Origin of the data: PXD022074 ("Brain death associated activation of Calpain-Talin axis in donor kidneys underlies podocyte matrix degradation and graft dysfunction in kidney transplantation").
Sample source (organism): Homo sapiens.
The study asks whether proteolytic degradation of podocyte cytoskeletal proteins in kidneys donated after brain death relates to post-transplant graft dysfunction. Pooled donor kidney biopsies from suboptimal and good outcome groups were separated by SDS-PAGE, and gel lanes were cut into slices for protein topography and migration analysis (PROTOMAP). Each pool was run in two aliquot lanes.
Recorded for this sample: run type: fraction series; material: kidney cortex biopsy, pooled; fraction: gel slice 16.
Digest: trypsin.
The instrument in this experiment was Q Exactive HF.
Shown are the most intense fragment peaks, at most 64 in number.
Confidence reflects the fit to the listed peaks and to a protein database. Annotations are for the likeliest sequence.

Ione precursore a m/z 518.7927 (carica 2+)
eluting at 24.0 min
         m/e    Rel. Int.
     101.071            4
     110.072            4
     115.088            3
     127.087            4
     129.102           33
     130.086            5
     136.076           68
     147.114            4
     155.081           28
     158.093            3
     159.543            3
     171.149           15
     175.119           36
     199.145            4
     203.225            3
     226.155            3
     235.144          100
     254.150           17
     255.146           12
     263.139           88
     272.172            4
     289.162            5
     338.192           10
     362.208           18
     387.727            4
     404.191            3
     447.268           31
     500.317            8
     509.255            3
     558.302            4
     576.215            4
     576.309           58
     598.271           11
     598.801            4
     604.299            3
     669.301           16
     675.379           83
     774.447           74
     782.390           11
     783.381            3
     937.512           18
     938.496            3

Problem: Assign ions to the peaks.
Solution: 175.119 [y1]; 447.268 [y4]; 576.309 [y5]; 675.379 [y6]; 338.192 [y6++]; 774.447 [y7]; 387.727 [y7++]; 937.512 [y8]; 263.139 [b2]; 362.208 [b3]; 158.093 [y1-NH3]; 558.302 [y5-H2O]; 235.144 [a2]; 171.149 [internal-VV-CO]; 199.145 [internal-VV]; 136.076 [immonium Y]

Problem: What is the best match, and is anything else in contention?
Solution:
1. VYVVEGSKR	99%

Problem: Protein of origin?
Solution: CAAX prenyl protease 1 homolog (ZMPSTE24, O75844), residues 252 to 260.

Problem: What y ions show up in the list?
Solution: y1, y4, y5, y6, y7 and y8.

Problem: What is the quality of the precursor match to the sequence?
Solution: The error is -0.4 ppm relative to the theoretical m/z of 518.7929.

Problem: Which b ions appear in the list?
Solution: b2 and b3.